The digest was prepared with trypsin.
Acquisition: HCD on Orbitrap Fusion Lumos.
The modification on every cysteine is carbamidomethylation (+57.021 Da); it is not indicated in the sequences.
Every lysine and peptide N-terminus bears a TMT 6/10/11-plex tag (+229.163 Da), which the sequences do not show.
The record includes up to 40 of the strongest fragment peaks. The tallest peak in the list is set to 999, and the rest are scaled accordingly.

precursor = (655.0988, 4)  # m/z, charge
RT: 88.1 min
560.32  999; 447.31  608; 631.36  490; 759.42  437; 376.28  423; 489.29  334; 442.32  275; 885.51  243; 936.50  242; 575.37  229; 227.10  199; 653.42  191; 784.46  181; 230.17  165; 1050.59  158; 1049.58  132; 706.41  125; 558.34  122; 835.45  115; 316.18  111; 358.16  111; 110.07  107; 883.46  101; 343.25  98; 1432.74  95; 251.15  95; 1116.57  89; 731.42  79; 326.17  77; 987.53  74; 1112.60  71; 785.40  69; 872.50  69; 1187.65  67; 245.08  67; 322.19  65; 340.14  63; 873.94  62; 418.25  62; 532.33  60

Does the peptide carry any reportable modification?
None.

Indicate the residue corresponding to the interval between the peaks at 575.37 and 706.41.
Gap of 131.04 observed, consistent with residue mass 131.04 for methionine (M).

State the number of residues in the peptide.
It contains 20 residues.

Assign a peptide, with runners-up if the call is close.
TSAAAQLDELMAHLTEMQAK [very high, 99%]

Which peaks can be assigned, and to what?
376.28 → y1
447.31 → y2
575.37 → y3
706.41 → y4
835.45 → y5
936.50 → y6
1049.58 → y7
418.25 → b2
489.29 → b3
560.32 → b4
631.36 → b5
759.42 → b6
872.50 → b7
987.53 → b8
1116.57 → b9
558.34 → y3-NH3
532.33 → a4
731.42 → a6
245.08 → internal DE
251.15 → internal HL
322.19 → internal AHL
340.14 → internal MAH
358.16 → internal LDE
110.07 → H immonium
230.17 → cleaved tag
1050.59 → y7 isotope

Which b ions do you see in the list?
b2, b3, b4, b5, b6, b7, b8 and b9.

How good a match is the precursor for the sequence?
The theoretical m/z is 655.0987, which gives an error of +0.1 ppm.